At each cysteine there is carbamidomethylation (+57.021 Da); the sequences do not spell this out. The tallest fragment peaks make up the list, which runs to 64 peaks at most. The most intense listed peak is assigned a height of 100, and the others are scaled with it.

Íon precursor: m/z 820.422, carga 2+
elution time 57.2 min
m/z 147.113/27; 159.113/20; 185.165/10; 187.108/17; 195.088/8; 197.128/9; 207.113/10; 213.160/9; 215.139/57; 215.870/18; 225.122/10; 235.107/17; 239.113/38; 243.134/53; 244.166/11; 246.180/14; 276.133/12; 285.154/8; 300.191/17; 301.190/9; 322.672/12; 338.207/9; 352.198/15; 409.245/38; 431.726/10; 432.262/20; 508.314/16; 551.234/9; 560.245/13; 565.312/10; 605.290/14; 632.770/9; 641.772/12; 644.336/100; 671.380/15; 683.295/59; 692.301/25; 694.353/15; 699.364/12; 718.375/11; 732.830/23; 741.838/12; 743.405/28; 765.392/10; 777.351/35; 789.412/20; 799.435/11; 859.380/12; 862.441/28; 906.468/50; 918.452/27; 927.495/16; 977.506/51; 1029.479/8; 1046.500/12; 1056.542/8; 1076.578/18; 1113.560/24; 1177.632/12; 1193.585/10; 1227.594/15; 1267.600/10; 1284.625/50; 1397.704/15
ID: EIIGNGEQQYVYVK
How sure: 0.99
Elemental formula: C74H114N18O24
Calculated mass: 1638.8253 Da
Share of listed intensity explained: 31%
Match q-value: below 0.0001
From protein: Endoribonuclease LACTB2 (LACTB2, Q1LZ83)
Location: 112-125
Species: Bos taurus
Order not shown by the fragments: E1-I2
What each peak is: [(147.113, "y1"), (215.139, "a2"), (225.122, "b2-H2O"), (243.134, "b2"), (246.180, "y2"), (285.154, "internal IGN"), (338.207, "b3-H2O"), (409.245, "y3"), (508.314, "y4"), (671.380, "y5"), (699.364, "y12(2+)"), (799.435, "y6"), (927.495, "y7"), (1056.542, "y8"), (1113.560, "y9"), (1227.594, "y10"), (1267.600, "y11-NH3"), (1284.625, "y11"), (1397.704, "y12")]

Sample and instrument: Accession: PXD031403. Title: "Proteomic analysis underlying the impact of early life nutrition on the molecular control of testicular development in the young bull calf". Source organism: Bos taurus. Recorded for this sample: material: testes parenchyma. Enzyme: trypsin. Note that the data were acquired on Q Exactive with HCD fragmentation.